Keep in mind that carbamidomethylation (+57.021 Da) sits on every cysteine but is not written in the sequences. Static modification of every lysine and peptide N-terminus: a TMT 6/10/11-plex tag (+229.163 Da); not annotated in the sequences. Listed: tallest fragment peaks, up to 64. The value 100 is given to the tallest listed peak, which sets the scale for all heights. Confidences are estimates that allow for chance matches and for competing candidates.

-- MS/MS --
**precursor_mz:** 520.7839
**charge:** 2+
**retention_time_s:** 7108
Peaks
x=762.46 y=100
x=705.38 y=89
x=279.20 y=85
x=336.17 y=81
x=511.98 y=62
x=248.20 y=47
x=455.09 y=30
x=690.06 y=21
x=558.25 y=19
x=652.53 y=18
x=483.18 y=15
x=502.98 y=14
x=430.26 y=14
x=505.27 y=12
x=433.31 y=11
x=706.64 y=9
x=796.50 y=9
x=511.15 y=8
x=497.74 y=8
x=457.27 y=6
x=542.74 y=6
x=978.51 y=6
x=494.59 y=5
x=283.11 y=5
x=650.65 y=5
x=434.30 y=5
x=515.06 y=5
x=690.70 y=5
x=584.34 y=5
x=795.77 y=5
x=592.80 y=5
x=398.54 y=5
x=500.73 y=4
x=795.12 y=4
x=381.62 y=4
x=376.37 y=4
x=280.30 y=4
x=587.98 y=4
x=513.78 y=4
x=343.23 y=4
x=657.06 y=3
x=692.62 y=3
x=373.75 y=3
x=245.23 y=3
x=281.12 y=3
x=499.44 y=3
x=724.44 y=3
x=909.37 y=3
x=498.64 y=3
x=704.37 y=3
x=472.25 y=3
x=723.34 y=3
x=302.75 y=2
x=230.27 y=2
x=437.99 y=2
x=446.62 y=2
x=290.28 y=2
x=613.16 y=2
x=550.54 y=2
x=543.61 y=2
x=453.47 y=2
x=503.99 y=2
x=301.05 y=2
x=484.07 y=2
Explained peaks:
279.20	y2
336.17	y3
343.23	b1
457.27	b2
483.18	y4
484.07	y4 isotope
511.98	parent-H2O++
558.25	b3
584.34	y5
705.38	b4
762.46	b5
ID: LNTFGPY, probability 95%
Mods: only the fixed ones
Elemental formula: C47[13C]4H74N9[15N]O13
Theoretical neutral mass: 1039.5541 Da
Precursor mass error: -0.9 ppm
Matched intensity: 58%
Bonds covered: 5 of 6
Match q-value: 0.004
Protein: U3 small nucleolar RNA-associated protein 7 (PAPYR_2319, A0ABQ8USG7)
Measured neutral mass: 1039.553 Da

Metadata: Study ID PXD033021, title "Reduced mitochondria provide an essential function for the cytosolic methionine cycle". Source organism: Paratrimastix pyriformis. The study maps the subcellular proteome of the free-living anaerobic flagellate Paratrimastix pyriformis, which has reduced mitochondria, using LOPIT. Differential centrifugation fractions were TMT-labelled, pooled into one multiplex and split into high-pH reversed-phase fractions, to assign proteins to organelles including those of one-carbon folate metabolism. Experimental condition: material: cells; tmt channels: differential centrifugation subcellular fractions (LOPIT). Peptides were generated by digestion with trypsin. Note that the data were acquired on Orbitrap Fusion with CID fragmentation. Fragments were measured at unit resolution, so match them within 0.5 m/z.